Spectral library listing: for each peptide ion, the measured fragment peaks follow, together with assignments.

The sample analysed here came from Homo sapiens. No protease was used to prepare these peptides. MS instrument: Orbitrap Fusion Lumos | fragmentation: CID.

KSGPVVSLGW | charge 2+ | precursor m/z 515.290
151.069 <145>
151.076 <54>
166.087 <61>
178.253 <1000>
178.263 <890>
184.073 <98>
188.071 <192>
205.097 <136> "y1"
239.149 <56>
247.111 <32>
262.119 <348> "y2"
275.173 <67>
334.727 <81>
357.155 <35>
361.089 <58>
369.979 <34>
375.202 <100> "y3"
387.991 <104>
417.675 <61>
417.876 <59>
420.546 <49>
433.710 <205>
435.767 <64>
436.151 <77>
446.070 <60>
448.254 <57>
449.763 <219>
451.549 <34>
462.235 <483> "y4"
468.053 <72>
469.279 <239> "b5"
489.986 <75>
490.155 <62>
490.321 <62>
496.220 <34>
497.223 <92>
497.269 <110>
497.326 <31>
497.739 <63>
498.064 <82>
498.190 <44>
499.275 <429>
501.018 <163>
527.292 <59>
551.295 <70>
561.304 <156> "y5"
568.346 <669> "b6"
573.368 <34>
576.371 <110>
585.376 <31>
593.818 <36>
602.819 <157>
633.276 <33>
646.335 <106>
655.381 <98> "b7"
670.292 <178>
702.881 <97>
712.472 <70>
768.463 <363> "b8"
769.365 <61>
783.510 <184>
785.432 <79>
825.485 <338> "b9"
898.516 <83>
Estimated confidence: 99%

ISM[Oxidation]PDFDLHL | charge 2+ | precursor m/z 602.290
178.249 <29>
178.259 <672>
251.150 <29> "y2-H2O"
269.160 <27> "y2"
348.159 <47> "b3"
382.245 <84> "y3"
417.284 <14>
434.291 <31>
435.259 <11>
435.293 <150>
460.293 <14>
470.233 <29> "y8-CH4SO++"
474.341 <11>
493.226 <43> "y8-H2O++"
497.272 <49> "y4"
502.232 <338> "y8++"
522.268 <14>
527.736 <24> "b9-H2O++"
536.261 <88>
536.736 <41>
537.246 <27>
545.746 <84> "y9++"
559.233 <28>
566.333 <12>
567.300 <46>
570.291 <50> "prec-CH4SO++"
578.987 <11>
584.058 <23>
584.116 <24>
584.291 <15>
584.343 <104>
584.592 <11>
585.250 <20>
622.219 <11>
635.387 <52>
644.339 <28> "y5"
707.303 <14> "b6"
723.360 <11>
725.326 <28> "PDFDLH internal"
759.373 <20> "y6"
804.329 <14> "b7-H2O"
822.336 <59> "b7"
838.409 <14> "y7-H2O"
856.420 <1000> "y7"
917.405 <10> "b8-H2O"
935.415 <12> "b8"
958.433 <36>
1003.455 <60> "y8"
1039.547 <14>
1090.486 <30> "y9"
1100.477 <12>
Estimated confidence: 99%

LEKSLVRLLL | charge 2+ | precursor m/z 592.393
178.257 <1000>
178.265 <13>
215.139 <13> "a2"
243.133 <18> "b2"
267.133 <12>
279.170 <17>
285.009 <47>
355.069 <501>
355.094 <17>
371.100 <40>
405.780 <30>
420.120 <62>
425.287 <85>
462.325 <17> "y8-H2O++"
462.818 <12> "y8-NH3++"
470.301 <14> "b8++"
471.328 <121> "y8++"
471.360 <13>
473.743 <13>
509.265 <60>
512.781 <19>
512.846 <87>
514.372 <37> "y4"
526.779 <52>
526.844 <199> "b9++"
527.250 <60>
535.850 <44> "y9++"
549.140 <13>
557.318 <17>
560.766 <12>
564.313 <12>
565.308 <18>
566.199 <71>
569.774 <13>
570.762 <12>
571.344 <16> "b5"
573.801 <110>
574.214 <18>
574.294 <88>
574.340 <49>
574.380 <13>
574.785 <43>
574.877 <16>
613.437 <72> "y5"
670.413 <13> "b6"
722.353 <33>
724.409 <19>
726.524 <95> "y6"
775.397 <16>
788.434 <11>
795.545 <33> "y7-H2O"
810.557 <39>
813.555 <275> "y7"
821.411 <12>
826.517 <20> "b7"
903.443 <15>
904.441 <65>
917.473 <16>
918.474 <66>
938.433 <15>
939.598 <14> "b8"
941.649 <48> "y8"
1017.526 <33>
1018.521 <41>
Estimated confidence: 99%

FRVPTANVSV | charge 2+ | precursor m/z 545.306
151.064 <29>
151.076 <46>
178.259 <452>
205.118 <86> "y2"
221.092 <17>
227.175 <25>
322.140 <15>
378.232 <17>
378.279 <1000>
383.230 <57>
387.085 <32>
403.245 <44> "b3"
431.185 <56>
431.687 <187>
434.738 <36> "b8-NH3++"
437.233 <18>
443.251 <100> "b8++"
445.171 <18>
472.772 <22>
477.762 <44> "b9-H2O++"
478.255 <60> "b9-NH3++"
479.746 <16>
486.192 <19>
486.767 <245> "b9++"
505.269 <28>
509.268 <32>
514.275 <42>
522.801 <16>
527.241 <22>
527.289 <46>
662.372 <30>
672.383 <29> "b6"
687.366 <38> "y7"
706.231 <34>
768.473 <17>
775.453 <15>
786.428 <50> "b7"
861.367 <19>
862.368 <63>
884.542 <35>
885.494 <236> "b8"
888.536 <20>
972.526 <22> "b9"
Estimated confidence: 98%